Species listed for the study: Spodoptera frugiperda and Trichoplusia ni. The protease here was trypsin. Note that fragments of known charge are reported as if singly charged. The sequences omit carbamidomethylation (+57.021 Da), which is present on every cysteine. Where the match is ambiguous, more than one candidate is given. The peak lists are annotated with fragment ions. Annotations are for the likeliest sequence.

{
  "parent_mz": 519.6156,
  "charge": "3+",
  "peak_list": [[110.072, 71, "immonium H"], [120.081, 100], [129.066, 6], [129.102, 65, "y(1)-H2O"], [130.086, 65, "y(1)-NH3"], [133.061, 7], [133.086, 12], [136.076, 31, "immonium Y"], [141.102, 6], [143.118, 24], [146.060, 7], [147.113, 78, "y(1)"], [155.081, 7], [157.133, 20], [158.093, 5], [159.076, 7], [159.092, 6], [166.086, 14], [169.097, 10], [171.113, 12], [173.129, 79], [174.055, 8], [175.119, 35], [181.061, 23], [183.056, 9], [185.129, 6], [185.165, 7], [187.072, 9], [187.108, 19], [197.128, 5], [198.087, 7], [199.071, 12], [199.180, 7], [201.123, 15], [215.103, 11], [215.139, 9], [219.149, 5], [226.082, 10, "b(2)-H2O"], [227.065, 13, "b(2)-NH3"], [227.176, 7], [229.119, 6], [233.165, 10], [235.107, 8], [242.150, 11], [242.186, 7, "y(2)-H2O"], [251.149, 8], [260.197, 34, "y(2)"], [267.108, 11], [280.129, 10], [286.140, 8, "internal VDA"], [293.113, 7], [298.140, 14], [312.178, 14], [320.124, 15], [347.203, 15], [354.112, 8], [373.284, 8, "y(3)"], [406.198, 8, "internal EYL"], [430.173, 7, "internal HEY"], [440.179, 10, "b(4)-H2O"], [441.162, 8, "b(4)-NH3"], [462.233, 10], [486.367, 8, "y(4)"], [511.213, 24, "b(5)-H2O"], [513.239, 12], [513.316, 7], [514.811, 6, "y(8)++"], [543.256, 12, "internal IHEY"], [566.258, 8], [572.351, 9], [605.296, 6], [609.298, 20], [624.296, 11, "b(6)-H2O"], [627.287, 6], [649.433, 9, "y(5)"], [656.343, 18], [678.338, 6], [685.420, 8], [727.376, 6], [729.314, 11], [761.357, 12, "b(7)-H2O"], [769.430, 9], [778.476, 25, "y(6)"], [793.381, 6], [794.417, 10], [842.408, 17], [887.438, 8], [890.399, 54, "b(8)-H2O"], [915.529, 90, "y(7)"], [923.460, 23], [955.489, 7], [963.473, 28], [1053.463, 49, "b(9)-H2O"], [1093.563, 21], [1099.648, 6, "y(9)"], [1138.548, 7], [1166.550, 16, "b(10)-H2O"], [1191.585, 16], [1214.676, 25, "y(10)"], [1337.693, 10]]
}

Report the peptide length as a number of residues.
Number of residues: 13.

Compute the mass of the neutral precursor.
Take the m/z, subtract 1.00728, multiply what remains by 3, and you get 1555.825 Da.

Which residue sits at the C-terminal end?
Lysine, symbol K.

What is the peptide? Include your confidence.
#1 QDVDAIHEYLLLK | 99%

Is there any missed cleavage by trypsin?
Zero missed sites.

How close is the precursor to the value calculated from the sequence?
Theoretical m/z = 519.6155, thus error = +0.2 ppm.

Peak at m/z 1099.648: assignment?
m/z 1099.648 represents y(9), namely the last 9 residues (AIHEYLLLK), charge 1+.

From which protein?
RNA helicase (SFRICE_003914, A0A2H1V5W2, Spodoptera frugiperda), residues 443 to 455 (other genes whose proteins hold it: 2).